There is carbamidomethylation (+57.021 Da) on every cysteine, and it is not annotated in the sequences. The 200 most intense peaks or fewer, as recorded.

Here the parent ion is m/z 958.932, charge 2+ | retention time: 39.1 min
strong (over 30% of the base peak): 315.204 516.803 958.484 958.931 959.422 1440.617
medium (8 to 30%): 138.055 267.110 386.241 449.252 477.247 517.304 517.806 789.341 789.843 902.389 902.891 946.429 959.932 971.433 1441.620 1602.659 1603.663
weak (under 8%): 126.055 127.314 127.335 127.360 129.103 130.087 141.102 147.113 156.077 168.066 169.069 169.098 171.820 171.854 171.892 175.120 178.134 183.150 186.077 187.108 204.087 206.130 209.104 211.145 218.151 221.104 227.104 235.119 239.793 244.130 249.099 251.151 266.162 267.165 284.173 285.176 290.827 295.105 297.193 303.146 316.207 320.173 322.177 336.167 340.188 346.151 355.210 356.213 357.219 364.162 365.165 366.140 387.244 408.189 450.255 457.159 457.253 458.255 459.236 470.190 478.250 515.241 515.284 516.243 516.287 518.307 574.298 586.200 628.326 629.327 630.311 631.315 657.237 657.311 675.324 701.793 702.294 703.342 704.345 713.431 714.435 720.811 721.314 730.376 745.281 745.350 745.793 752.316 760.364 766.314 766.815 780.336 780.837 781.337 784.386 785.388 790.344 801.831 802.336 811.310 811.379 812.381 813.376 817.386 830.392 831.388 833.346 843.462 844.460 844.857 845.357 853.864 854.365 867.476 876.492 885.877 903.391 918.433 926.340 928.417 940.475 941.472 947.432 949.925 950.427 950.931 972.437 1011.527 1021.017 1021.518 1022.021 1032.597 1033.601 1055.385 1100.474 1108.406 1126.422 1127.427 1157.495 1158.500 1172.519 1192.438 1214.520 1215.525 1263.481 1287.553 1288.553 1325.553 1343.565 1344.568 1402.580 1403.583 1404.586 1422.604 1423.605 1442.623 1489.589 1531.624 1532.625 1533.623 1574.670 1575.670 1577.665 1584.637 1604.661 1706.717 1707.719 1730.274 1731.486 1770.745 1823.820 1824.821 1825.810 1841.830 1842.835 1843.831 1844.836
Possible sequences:
#1 LPEHPEGGEPEDDEAPAK - 0.99
Molecular formula: C81H121N21O33
Theoretical neutral mass: 1915.8436 Da
Intensity explained: 56%
Bonds covered: 16 of 17
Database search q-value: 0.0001
Taxon: Homo sapiens
Order not fixed by the main ion series: P10-E11
Marked peaks:
129.10: y1-H2O
130.09: y1-NH3
141.10: int. AP-CO
147.11: y1
169.10: int. AP
183.15: a2
211.15: b2
218.15: y2
227.10: int. PE
235.12: int. HP
249.10: int. EH-H2O
267.11: int. EH
297.19: y3-H2O
315.20: y3
316.21: y3 isotope
322.18: b3-H2O
340.19: b3
346.15: int. PEH-H2O
364.16: int. PEH
365.17: int. PEH isotope
386.24: y4
387.24: y4 isotope
449.25: a4
450.26: a4 isotope
457.16: int. PEDD
459.24: b4-H2O
470.19: int. PEGGE
477.25: b4
478.25: b4 isotope
515.28: y5
516.29: y5 isotope
574.30: b5
586.20: int. PEDDE
630.31: y6
631.32: y6 isotope
657.24: int. PEDDEA
701.79: b13 2+
702.29: b13 2+ isotope
703.34: b6
704.35: b6 isotope
720.81: y14 2+
721.31: y14 2+ isotope
760.36: b7
766.31: b14 2+
766.82: b14 2+ isotope
780.34: y15-H2O 2+
780.84: y15-H2O 2+ isotope
781.34: y15-H2O 2+ 2nd isotope
789.34: y15 2+
789.84: y15 2+ isotope
790.34: y15 2+ 2nd isotope
801.83: b15 2+
802.34: b15 2+ isotope
817.39: b8
844.86: y16-H2O 2+
845.36: y16-H2O 2+ isotope
853.86: y16 2+
854.37: y16 2+ isotope
885.88: b17 2+
902.39: y17 2+
902.89: y17 2+ isotope
903.39: y17 2+ 2nd isotope
918.43: a9
928.42: b9-H2O
946.43: b9
947.43: b9 isotope
949.93: prec-H2O 2+
950.43: prec-H2O 2+ isotope
950.93: prec-H2O 2+ 2nd isotope
958.93: prec 2+
971.43: y9
972.44: y9 isotope
1100.47: y10
1157.50: y11
1158.50: y11 isotope
1172.52: b11
1214.52: y12
1215.53: y12 isotope
1287.55: b12
1288.55: b12 isotope
1325.55: y13-H2O
1343.57: y13
1344.57: y13 isotope
1402.58: b13
1403.58: b13 isotope
1404.59: b13 2nd isotope
1422.60: y14-H2O
1423.61: y14-H2O isotope
1440.62: y14
1441.62: y14 isotope
1442.62: y14 2nd isotope
1531.62: b14
1532.63: b14 isotope
1533.62: b14 2nd isotope
1574.67: a15
1575.67: a15 isotope
1577.67: y15
1584.64: b15-H2O
1602.66: b15
1603.66: b15 isotope
1604.66: b15 2nd isotope
1706.72: y16
1707.72: y16 isotope
1770.75: b17

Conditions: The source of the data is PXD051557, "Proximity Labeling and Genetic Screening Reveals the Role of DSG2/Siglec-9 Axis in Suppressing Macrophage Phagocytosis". The analysed material came from Homo sapiens. Sample details: strain: A375 melanoma cell line; material: cells; extract: streptavidin enrichment of biotinylated proteins. For digestion, trypsin was used. Acquired on Q Exactive with HCD.